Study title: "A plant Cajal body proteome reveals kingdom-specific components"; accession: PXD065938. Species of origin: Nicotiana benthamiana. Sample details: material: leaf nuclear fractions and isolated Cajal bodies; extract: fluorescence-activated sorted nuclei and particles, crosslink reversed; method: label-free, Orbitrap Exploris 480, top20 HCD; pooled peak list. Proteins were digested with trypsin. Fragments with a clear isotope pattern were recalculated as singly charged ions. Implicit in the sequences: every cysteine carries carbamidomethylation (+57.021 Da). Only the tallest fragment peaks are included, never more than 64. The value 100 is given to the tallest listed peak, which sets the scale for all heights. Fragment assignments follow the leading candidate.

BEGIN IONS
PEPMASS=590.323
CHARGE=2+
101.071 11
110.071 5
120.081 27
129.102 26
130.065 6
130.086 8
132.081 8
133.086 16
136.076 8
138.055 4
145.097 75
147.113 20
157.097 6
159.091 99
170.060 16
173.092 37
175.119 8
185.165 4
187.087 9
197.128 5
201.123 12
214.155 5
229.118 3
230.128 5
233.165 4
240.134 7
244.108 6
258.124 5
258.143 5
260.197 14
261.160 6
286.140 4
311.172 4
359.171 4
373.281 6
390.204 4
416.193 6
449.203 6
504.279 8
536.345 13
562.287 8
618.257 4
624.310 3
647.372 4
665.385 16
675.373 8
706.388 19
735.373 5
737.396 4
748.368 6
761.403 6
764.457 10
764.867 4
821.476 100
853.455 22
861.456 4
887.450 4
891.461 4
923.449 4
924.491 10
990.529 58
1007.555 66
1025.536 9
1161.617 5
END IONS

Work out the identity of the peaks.
y1-H2O 129.10, y1-NH3 130.09, imm. Y 136.08, a2 145.10, y1 147.11, internal GV 157.10, imm. W 159.09, b2 173.09, internal VE-CO 201.12, internal VE 229.12, internal AW-CO 230.13, internal WG 244.11, internal AW 258.12, y2 260.20, internal GVE 286.14, b3 359.17, y3 373.28, b4 416.19, internal GVEY 449.20, y8(2+) 504.28, y4 536.35, y5-H2O 647.37, y5 665.39, y6 764.46, y7 821.48, y8-NH3 990.53, y8 1007.56

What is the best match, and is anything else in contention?
TAWGVEYLLK - 0.99

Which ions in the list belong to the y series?
y1, y2, y3, y4, y5, y6, y7 and y8.

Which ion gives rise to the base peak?
That peak, m/z 821.476, is y7: the last 7 residues (GVEYLLK), charge 1+.

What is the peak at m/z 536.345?
The signal at m/z 536.345 is annotated y4: the last 4 residues (YLLK), charge 1+.